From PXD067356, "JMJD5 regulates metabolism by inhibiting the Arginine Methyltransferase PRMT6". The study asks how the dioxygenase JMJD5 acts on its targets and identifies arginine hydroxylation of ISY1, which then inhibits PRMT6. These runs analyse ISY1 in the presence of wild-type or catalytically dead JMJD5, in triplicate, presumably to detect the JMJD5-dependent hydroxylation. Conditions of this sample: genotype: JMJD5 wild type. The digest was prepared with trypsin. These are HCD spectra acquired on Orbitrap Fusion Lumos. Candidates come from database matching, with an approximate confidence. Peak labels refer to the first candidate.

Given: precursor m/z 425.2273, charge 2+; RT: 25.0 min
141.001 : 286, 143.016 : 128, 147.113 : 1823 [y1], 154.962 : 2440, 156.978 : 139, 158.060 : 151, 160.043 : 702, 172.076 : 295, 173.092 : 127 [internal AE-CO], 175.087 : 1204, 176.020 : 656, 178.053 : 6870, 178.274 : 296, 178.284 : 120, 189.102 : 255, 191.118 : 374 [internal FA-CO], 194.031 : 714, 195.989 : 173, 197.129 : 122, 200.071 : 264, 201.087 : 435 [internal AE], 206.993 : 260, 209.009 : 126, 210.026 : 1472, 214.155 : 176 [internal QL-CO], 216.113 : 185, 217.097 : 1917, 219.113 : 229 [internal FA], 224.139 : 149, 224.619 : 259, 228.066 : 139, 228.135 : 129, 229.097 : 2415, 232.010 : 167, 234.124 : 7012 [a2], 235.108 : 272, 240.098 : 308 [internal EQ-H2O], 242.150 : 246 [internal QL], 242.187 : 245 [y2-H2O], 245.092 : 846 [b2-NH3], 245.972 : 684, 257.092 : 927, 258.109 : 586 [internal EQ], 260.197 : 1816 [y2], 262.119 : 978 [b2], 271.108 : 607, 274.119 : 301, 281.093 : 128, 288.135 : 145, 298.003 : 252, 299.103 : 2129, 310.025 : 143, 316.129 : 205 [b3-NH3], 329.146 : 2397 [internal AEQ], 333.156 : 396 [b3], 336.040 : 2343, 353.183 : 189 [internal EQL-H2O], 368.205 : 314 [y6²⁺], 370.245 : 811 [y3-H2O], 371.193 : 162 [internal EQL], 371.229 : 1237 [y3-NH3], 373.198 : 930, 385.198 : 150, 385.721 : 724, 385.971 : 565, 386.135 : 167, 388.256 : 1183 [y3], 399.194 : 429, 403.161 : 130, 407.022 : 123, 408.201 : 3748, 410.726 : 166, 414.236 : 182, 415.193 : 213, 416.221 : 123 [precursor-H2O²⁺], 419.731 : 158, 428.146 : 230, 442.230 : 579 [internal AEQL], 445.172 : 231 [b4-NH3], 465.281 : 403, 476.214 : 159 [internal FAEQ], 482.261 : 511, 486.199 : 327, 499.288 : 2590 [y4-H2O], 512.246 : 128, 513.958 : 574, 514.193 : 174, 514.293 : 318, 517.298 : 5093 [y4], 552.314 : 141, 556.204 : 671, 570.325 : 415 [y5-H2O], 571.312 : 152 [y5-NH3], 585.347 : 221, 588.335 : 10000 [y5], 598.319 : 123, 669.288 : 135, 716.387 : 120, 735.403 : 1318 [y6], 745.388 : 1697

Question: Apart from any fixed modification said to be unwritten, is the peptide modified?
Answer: None.

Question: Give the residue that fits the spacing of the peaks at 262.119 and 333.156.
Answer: A residue mass of 71.037, that of alanine (A), matches the observed gap of 71.037.

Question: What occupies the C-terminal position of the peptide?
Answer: Lysine [K].

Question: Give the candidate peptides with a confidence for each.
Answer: NFAEQLK (99%)

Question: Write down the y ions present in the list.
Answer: y1, y2, y3, y4, y5 and y6.

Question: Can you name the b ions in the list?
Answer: b2 and b3.